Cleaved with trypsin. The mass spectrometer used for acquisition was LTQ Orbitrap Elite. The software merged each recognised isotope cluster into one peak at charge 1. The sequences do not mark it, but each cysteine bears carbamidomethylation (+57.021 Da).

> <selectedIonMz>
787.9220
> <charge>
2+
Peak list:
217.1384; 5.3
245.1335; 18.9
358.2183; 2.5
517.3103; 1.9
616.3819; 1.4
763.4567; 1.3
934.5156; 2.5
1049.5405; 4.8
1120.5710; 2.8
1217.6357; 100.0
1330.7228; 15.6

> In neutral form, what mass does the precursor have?
The calculation (m/z − 1.00728) × 2 returns 1573.829 Da.

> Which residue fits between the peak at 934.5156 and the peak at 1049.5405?
A residue mass of 115.0269, that of aspartate (D), matches the observed gap of 115.0249.

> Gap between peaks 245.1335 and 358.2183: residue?
The separation is 113.0848, consistent with leucine or isoleucine (L/I) at residue mass 113.0841.

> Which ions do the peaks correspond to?
217.1384 = a2 | 245.1335 = b2 | 358.2183 = b3 | 517.3103 = y5 | 616.3819 = y6 | 763.4567 = y7 | 934.5156 = y9 | 1049.5405 = y10 | 1120.5710 = y11 | 1217.6357 = y12 | 1330.7228 = y13

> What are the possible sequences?
1. LMIPADGNFVSAIAR 0.99